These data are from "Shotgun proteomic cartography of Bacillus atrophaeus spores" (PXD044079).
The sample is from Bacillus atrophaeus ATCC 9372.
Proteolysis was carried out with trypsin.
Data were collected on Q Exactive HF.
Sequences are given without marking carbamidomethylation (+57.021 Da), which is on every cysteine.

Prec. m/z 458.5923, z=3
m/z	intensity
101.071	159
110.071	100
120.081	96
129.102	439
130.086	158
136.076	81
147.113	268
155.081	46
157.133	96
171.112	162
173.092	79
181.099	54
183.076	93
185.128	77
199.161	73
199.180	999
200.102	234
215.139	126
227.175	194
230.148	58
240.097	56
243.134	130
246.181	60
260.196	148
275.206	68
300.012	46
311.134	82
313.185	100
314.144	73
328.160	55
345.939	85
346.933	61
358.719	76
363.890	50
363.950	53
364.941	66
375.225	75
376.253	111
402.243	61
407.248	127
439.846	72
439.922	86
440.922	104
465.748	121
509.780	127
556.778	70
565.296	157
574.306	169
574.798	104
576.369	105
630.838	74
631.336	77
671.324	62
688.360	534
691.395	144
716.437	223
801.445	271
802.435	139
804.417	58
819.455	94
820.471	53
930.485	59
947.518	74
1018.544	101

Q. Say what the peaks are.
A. 147.113: y1+ +K; 275.206: y2+ +K; 376.253: y3+ +T; 576.369: y5+ +SI; 691.395: y6+ +D; 819.455: y7+ +Q; 947.518: y8+ +Q; 1018.544: y9+ +A; 509.780: y9++; 574.306: y10++ +E; 630.838: y11++ +L; 227.175: b2+ +LL; 129.102: y1-H2O+; 130.086: y1-NH3+; 801.445: y7-H2O+; 802.435: y7-NH3+; 930.485: y8-NH3+; 465.748: y8-NH3++; 565.296: y10-H2O++; 199.180: a2+; 200.102: int(AQ); 215.139: int(IT); 230.148: int(TK); 243.134: int(LE); 328.160: int(AQQ); 101.071: imm. Q; 631.336: y11++ isotope

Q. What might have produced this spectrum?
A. {"LLEAQQDSITKK": "almost certain, 99%"}

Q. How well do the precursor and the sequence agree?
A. The calculated value is m/z 458.5927, and the resulting error is -0.8 ppm.

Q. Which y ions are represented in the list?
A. y1, y2, y3, y5, y6, y7, y8, y9, y10 and y11.